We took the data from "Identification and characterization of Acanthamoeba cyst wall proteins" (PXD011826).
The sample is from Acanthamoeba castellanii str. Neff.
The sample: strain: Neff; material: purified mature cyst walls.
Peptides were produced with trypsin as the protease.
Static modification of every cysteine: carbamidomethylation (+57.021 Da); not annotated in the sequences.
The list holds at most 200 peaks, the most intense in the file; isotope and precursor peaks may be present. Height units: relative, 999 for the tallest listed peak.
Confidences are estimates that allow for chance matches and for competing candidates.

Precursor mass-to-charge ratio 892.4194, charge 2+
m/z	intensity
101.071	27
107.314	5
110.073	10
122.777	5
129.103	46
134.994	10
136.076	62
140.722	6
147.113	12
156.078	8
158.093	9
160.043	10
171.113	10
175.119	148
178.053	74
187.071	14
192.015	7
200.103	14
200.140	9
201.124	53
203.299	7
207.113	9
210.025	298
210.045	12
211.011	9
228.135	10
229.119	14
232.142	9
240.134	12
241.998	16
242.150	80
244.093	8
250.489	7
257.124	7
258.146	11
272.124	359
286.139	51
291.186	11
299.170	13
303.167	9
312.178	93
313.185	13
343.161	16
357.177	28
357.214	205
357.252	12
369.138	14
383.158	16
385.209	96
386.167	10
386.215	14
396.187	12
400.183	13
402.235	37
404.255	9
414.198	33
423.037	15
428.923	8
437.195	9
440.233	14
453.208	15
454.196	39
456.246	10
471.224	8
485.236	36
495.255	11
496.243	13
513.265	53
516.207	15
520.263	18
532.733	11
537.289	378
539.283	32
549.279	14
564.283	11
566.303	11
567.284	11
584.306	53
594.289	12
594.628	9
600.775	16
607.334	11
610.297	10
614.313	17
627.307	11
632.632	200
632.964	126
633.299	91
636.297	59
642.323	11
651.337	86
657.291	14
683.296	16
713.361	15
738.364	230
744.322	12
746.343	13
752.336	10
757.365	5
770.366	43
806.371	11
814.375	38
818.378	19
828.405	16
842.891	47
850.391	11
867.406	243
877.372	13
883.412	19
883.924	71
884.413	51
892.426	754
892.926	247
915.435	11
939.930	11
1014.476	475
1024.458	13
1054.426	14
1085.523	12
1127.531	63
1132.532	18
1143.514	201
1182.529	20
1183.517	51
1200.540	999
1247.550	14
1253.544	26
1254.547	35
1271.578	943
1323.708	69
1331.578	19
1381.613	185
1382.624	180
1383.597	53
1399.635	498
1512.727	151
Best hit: VGDIQAGEFESNPQHR (confident)
Chemical formula: C75H114N24O27; Monoisotopic mass: 1782.8285 Da; Precursor error: -2.4 ppm; Explained intensity: 78%; Cleavages seen: 15 of 15; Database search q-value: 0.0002
Fragment assignments: 101.071 -> immonium Q; 110.073 -> immonium H; 129.103 -> a2; 158.093 -> y1-NH3; 175.119 -> y1; 187.071 -> int GE; 200.103 -> int QA; 201.124 -> int DI-CO; 229.119 -> int DI; 242.150 -> int IQ; 257.124 -> int QAG; 272.124 -> b3; 286.139 -> int GDI; 312.178 -> y2; 313.185 -> int IQA; 357.177 -> int DIQ; 357.214 -> a4; 385.209 -> b4; 386.167 -> int QAGE; 386.215 -> b4 M+1; 414.198 -> int GDIQ; 440.233 -> y3; 495.255 -> b5-H2O; 496.243 -> b5-NH3; 513.265 -> b5; 520.263 -> y4-NH3; 537.289 -> y4; 567.284 -> b6-NH3; 584.306 -> b6; 600.775 -> y10^2; 636.297 -> y11^2; 651.337 -> y5; 738.364 -> y6; 770.366 -> b8; 814.375 -> y14^2; 842.891 -> y15^2; 850.391 -> y7-NH3; 867.406 -> y7; 883.412 -> prec-H2O^2; 892.426 -> prec^2; 892.926 -> prec^2 M+1; 1014.476 -> y8; 1143.514 -> y9; 1182.529 -> y10-H2O; 1183.517 -> y10-NH3; 1200.540 -> y10; 1247.550 -> b12; 1254.547 -> y11-NH3; 1271.578 -> y11; 1381.613 -> y12-H2O; 1382.624 -> y12-H2O M+1; 1399.635 -> y12; 1512.727 -> y13